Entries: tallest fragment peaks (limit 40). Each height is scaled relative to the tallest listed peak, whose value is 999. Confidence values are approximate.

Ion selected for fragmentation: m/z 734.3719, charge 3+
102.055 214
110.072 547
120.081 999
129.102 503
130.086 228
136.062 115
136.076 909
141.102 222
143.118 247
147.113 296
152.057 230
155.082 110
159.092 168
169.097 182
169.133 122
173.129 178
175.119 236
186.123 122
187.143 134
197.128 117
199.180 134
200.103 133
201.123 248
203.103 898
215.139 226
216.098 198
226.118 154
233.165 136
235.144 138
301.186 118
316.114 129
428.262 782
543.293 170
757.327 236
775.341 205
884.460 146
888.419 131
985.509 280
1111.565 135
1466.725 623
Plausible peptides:
#1 (cam)-KAC(cam)ADATLSQITNNIDPVGR (0.30)
Peak identities:
120.081 b2-H2O 2+
175.119 y1
186.123 b1
428.262 y4
543.293 y5
757.327 b7-H2O
775.341 b7
884.460 y8
888.419 b8
985.509 y9

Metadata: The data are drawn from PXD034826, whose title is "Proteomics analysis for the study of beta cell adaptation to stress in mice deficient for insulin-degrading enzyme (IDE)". Sample source (organism): Mus musculus. Conditions of this sample: strain: NOD; material: pancreatic islets. Digestion: trypsin. Mass spectrometer: timsTOF. Fragment m/z values are singly charged equivalents where a charge could be assigned, and as recorded otherwise.